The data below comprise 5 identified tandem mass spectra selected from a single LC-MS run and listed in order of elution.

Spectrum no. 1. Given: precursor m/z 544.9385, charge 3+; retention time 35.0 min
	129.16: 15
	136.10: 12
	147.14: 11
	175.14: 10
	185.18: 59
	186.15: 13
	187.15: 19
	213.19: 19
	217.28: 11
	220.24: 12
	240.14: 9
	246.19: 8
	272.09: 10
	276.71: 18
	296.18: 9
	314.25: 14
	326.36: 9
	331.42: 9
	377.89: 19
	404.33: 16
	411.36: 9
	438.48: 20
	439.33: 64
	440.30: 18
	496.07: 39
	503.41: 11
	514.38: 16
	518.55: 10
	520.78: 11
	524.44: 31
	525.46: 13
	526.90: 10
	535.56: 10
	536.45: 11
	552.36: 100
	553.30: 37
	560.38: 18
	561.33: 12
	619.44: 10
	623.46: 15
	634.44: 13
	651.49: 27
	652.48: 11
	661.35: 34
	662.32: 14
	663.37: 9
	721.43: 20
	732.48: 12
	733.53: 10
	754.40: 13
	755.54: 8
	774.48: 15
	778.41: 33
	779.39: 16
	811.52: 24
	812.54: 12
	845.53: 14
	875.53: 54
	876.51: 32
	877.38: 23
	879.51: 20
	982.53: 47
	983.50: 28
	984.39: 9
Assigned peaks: 129.16: a1 or y1-H2O | 147.14: y1 | 220.24: b4^2 | 246.19: y2 | 276.71: b5^2 | 326.36: b6^2 | 377.89: b7^2 | 404.33: y4 | 411.36: a4 | 439.33: b4 | 524.44: a5 | 552.36: b5 | 553.30: b5 M+1 | 623.46: a6 | 634.44: y6 | 651.49: b6 | 652.48: b6 M+1 | 721.43: y7 | 754.40: b7 | 755.54: b7 M+1 | 778.41: y8 | 779.39: y8 M+1 | 879.51: y9 | 982.53: y10 | 983.50: y10 M+1
Hits:
1. RGPQLVCTGSDDGTVK (90%)

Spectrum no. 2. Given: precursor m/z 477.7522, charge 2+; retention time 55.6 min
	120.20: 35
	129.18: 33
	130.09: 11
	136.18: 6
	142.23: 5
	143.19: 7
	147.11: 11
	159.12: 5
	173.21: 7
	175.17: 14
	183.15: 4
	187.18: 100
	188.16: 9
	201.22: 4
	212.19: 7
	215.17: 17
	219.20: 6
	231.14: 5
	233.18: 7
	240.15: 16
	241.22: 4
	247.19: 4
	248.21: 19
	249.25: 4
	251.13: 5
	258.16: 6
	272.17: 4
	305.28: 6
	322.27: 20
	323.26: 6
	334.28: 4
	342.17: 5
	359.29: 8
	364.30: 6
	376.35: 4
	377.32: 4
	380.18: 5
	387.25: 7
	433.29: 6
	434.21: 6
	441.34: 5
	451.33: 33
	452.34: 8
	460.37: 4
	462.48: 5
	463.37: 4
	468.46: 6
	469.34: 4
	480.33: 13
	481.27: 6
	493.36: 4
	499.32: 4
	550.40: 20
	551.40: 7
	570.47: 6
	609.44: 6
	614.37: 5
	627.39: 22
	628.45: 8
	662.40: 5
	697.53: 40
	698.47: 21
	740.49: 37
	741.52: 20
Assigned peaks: 120.20: imm(F) | 129.18: y1-H2O | 147.11: y1 | 187.18: a2 | 215.17: b2 | 248.21: y2 | 359.29: y3-H2O | 480.33: y4 | 550.40: a5 | 627.39: y5 | 628.45: y5 M+1 | 740.49: y6 | 741.52: y6 M+1
Hits:
1. TIIFCETK (90%)

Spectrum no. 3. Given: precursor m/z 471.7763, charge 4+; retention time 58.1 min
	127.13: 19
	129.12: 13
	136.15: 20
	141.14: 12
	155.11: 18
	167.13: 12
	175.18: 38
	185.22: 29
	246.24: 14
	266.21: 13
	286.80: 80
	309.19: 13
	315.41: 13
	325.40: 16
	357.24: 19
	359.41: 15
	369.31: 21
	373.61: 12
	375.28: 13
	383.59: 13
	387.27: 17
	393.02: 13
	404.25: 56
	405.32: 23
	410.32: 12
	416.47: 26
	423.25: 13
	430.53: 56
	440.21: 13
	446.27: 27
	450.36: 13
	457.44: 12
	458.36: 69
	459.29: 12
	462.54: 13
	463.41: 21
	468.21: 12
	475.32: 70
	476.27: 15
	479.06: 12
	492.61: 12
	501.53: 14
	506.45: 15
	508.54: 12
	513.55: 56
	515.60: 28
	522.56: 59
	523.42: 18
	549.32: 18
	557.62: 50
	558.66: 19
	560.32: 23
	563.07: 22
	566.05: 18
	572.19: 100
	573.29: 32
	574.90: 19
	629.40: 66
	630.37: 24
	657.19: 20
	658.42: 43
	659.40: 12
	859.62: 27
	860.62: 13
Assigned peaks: 129.12: a1 | 175.18: y1 | 286.80: y6^2 | 315.41: y7^2 | 387.27: y4-NH3 | 404.25: y4 | 430.53: b8^2 | 475.32: y5 | 476.27: y5 M+1 | 479.06: b9^2 | 522.56: b10^2 | 563.07: b11-H2O^2 | 572.19: b11^2 | 629.40: y7 | 630.37: y7 M+1 | 657.19: b13^2 | 859.62: b8 | 860.62: b8 M+1
Hits:
1. RGKPPPLLPSVLGPAGGDR (99%)

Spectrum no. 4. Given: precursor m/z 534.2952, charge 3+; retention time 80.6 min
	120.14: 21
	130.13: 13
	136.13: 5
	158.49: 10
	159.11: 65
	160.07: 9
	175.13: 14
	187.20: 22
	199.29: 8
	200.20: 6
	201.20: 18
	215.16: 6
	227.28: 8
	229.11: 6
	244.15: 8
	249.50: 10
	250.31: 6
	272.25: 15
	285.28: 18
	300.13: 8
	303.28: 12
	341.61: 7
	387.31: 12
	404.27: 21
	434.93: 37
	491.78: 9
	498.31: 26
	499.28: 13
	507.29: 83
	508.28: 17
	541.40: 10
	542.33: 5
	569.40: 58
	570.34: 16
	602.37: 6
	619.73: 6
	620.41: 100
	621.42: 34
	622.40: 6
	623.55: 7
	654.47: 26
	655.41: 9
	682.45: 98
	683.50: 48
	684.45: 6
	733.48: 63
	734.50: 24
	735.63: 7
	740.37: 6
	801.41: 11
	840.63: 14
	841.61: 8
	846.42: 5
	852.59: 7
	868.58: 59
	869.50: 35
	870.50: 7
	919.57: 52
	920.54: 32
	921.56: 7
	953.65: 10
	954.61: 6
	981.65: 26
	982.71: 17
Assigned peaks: 159.11: imm(W) | 175.13: y1 | 229.11: y2-NH3 | 285.28: y3-H2O or b5^2 | 303.28: y3 | 387.31: y4-NH3 | 404.27: y4 | 434.93: b7^2 | 491.78: b8^2 | 498.31: b4 | 507.29: y5 | 508.28: y5 M+1 | 541.40: a5 | 569.40: b5 | 570.34: b5 M+1 | 602.37: y6-H2O | 620.41: y6 | 621.42: y6 M+1 | 654.47: a6 | 682.45: b6 | 683.50: b6 M+1 | 733.48: y7 | 734.50: y7 M+1 | 868.58: b7 | 869.50: b7 M+1 | 919.57: y8 | 920.54: y8 M+1 | 981.65: b8 | 982.71: b8 M+1
Hits:
1. RVNQAIWLLCTGAR (90%)

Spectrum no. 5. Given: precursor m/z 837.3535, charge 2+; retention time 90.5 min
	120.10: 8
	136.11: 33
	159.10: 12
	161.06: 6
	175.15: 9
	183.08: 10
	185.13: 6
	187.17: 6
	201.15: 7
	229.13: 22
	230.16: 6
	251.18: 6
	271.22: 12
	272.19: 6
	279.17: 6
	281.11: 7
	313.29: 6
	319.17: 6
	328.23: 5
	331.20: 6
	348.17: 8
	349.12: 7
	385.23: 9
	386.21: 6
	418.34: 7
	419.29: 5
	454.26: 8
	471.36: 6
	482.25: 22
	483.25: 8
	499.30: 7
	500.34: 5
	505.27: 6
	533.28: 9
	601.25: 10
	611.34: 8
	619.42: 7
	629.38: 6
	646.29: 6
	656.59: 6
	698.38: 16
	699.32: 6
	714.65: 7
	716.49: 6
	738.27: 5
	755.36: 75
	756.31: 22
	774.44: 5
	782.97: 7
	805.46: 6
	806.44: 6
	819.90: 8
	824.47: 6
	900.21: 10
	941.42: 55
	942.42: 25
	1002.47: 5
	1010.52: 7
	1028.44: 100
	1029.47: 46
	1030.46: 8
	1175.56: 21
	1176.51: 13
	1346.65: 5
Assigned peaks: 120.10: imm(F) | 159.10: imm(W) | 175.15: y1 | 201.15: a2 | 229.13: b2 | 328.23: b3 | 385.23: b4 | 482.25: y4 or b5-NH3 | 499.30: b5 | 611.34: y5 | 629.38: b6-NH3 | 646.29: b6 | 698.38: y6 | 699.32: y6 M+1 | 716.49: b7-NH3 | 738.27: y7-NH3 | 755.36: y7 | 756.31: y7 M+1 | 941.42: y8 | 942.42: y8 M+1 | 1010.52: y9-H2O | 1028.44: y9 | 1029.47: y9 M+1 | 1175.56: y10 | 1176.51: y10 M+1 | 1346.65: y12
Hits:
1. LDVGNFSWGSECCTR (90%)

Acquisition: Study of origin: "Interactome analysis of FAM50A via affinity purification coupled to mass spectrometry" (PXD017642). Biological source: Homo sapiens. The study asks which proteins interact with FAM50A, a protein with missense variants in an X-linked intellectual disability syndrome, to test a role in the spliceosome. Strep/FLAG-tagged FAM50A was affinity purified from HEK-293T cells and compared with control purifications from untagged parental cells, in two independent replicate experiments. The sample: strain: HEK-293T/17; material: cells, whole-cell extract; extract: streptavidin affinity purification, on-bead tryptic digest. Digestion was done with trypsin. The mass spectrometer used was Orbitrap Fusion, with HCD as the fragmentation method. Expect fragment mass errors of up to 0.5 m/z.